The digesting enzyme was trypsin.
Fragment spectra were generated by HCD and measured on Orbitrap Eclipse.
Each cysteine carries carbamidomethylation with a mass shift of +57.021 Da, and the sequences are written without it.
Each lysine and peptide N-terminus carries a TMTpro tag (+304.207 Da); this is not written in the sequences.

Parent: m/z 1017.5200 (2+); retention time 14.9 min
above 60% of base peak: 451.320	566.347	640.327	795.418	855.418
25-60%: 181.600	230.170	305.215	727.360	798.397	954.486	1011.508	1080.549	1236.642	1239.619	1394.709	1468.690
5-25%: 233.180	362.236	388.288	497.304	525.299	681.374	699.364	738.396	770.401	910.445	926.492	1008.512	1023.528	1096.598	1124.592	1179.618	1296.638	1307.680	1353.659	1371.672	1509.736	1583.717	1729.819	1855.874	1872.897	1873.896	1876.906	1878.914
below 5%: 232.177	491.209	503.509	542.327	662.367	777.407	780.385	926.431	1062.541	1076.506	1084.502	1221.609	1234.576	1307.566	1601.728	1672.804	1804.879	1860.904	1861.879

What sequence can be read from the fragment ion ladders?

The precursor ion at m/z 1017.5200 carries charge 2+, so its neutral mass is 2033.025 Da.

y fragments, read from the C-terminus, starting with one water and one proton (19.018):
y1 451.320: +432.302 = K(+304.21)
y2 566.347: +115.027 = D
y3 681.374: +115.027 = a gap consistent with D
y4 738.396: +57.022 = G
y5 795.418: +57.022 = G
y6 910.445: +115.027 = D
y7 1023.528: +113.083 = L/I
y8 1080.549: +57.021 = G
y9 1179.618: +99.069 = V
y10 1236.642: +57.024 = G
y11 1307.680: +71.038 = A
y12 1394.709: +87.029 = S
y13 1509.736: +115.027 = D
y14 1672.804: +163.068 = Y
From the last y ion to the whole peptide (MH+): 361.23 = G with the terminal +304.21

From the N-terminus, the b series, with one proton (1.007) as its origin:
b1 362.236: +361.229 = G with the terminal +304.21
b2 525.299: +163.063 = Y
b3 640.327: +115.028 = D
b4 727.360: +87.033 = S
b5 798.397: +71.037 = A
b6 855.418: +57.021 = G
b7 954.486: +99.068 = V
b8 1011.508: +57.022 = G
b9 1124.592: +113.084 = L/I
b10 1239.619: +115.027 = D
b11 1296.638: +57.019 = G
b12 1353.659: +57.021 = G
b13 1468.690: +115.031 = a gap consistent with D
b14 1583.717: +115.027 = D
Step from the last b ion to MH+ less water: 432.31 = K(+304.21)

These steps get as far as GYDSAGVGLDGG<115.031>DK, leaving the gaps open. Mass does not tell L from I, so L stands for either.

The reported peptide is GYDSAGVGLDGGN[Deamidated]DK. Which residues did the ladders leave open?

115.031 Da is N[Deamidated], whose residues add up to 115.027.
Total: 2033.020 Da calculated, 2033.025 Da from the precursor.

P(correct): 0.99
Fragment assignments: y1 at 451.32; y2 at 566.35; y3 at 681.37; y4 at 738.40; y5 at 795.42; y6 at 910.45; y7 at 1023.53; y8 at 1080.55; y9 at 1179.62; y10 at 1236.64; y11 at 1307.68; y12 at 1394.71; y13 at 1509.74; y14 at 1672.80; b1 at 362.24; b2 at 525.30; b3 at 640.33; b4 at 727.36; b5 at 798.40; b6 at 855.42; b7 at 954.49; b8 at 1011.51; b9 at 1124.59; b10 at 1239.62; b11 at 1296.64; b12 at 1353.66; b13 at 1468.69; b14 at 1583.72; y5-H2O at 777.41; y8-H2O at 1062.54; b5-H2O at 780.39; b10-H2O at 1221.61; a2 at 497.30; a4 at 699.36; a5 at 770.40; a7 at 926.49; a9 at 1096.60; precursor-H2O++ at 1008.51; tag ion at 305.22